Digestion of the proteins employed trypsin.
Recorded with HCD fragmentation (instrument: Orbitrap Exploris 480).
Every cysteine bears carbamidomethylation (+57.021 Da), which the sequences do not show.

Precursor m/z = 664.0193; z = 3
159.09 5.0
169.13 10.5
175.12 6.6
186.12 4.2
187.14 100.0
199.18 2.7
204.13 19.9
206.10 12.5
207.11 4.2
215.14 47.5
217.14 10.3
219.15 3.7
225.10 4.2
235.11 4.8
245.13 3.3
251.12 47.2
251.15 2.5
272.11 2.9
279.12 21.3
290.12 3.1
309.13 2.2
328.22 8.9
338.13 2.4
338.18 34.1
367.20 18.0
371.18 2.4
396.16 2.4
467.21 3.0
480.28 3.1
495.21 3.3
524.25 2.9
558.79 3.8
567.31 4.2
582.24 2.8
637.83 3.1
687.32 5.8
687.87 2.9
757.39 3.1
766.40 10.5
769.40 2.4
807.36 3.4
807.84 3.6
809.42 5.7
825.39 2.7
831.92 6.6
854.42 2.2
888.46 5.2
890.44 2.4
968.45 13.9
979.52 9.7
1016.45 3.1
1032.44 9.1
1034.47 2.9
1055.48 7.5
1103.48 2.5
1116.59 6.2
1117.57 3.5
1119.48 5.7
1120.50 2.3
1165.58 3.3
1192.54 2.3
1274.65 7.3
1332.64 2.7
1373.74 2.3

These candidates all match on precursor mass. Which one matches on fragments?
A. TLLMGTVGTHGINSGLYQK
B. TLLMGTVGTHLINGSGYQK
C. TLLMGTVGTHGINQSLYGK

C

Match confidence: near certain
Fragment matches:
* 204.13 = y2 +GK
* 367.20 = y3 +Y
* 480.28 = y4 +L
* 567.31 = y5 +S
* 809.42 = y7 +NQ
* 979.52 = y9 +GI
* 1116.59 = y10 +H
* 558.79 = y10 2+
* 1274.65 = y12 +GT
* 637.83 = y12 2+
* 1373.74 = y13 +V
* 766.40 = y15 2+ +GT
* 831.92 = y16 2+ +M
* 888.46 = y17 2+ +L
* 215.14 = b2 +TL
* 328.22 = b3 +L
* 186.12 = y2-H2O
* 757.39 = y15-H2O 2+
* 187.14 = a2
* 217.14 = LM-CO internal
* 245.13 = LM internal
* 272.11 = MGT-H2O internal
* 290.12 = MGT internal